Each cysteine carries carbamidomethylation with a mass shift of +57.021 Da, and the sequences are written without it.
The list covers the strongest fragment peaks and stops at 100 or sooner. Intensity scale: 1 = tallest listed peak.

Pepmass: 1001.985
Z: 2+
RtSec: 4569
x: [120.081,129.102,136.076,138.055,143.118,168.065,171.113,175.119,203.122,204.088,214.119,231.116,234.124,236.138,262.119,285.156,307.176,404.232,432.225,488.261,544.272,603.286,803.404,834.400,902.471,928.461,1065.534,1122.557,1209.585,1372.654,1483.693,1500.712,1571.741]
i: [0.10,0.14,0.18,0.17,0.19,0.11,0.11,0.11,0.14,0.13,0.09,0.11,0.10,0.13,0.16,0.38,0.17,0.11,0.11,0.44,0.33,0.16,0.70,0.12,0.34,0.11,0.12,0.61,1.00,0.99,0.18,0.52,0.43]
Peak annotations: imm. F 120.081; imm. Y 136.076; a2 143.118; b2 171.113; y1 175.119; int NF-CO 234.124; int NF 262.119; b3 285.156; a4 404.232; b4 432.225; y5 488.261; y6 603.286; y8 803.404; y9 902.471; y10 1065.534; y11 1122.557; y12 1209.585; y13 1372.654; y14-NH3 1483.693; y14 1500.712; y15 1571.741
First choice: GINFAQYSGYVTVDANAGR (near certain, 99%)
Calculated monoisotopic mass: 2001.9545 Da
Share of listed intensity explained: 80%
Backbone bonds with an ion: 13 of 18
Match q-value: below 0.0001
Source protein: Carboxypeptidase (A0A3Q7EST9)
Protein positions: 1435-1453
Neutral mass: 2001.955 Da
Stretches of unproven order: G1-I2, T12-V13, A15-G18

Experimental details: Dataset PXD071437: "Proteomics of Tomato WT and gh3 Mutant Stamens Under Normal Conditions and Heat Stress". The biological material was derived from Solanum lycopersicum. Stamens ground, lysed in SDT buffer, FASP tryptic digestion, nano-UPLC coupled to Q Exactive Plus orbitrap mass spectrometer. Conditions of this sample: strain: Micro-Tom; material: stamens from 10 mm floral buds. The protein sample was treated with trypsin for digestion.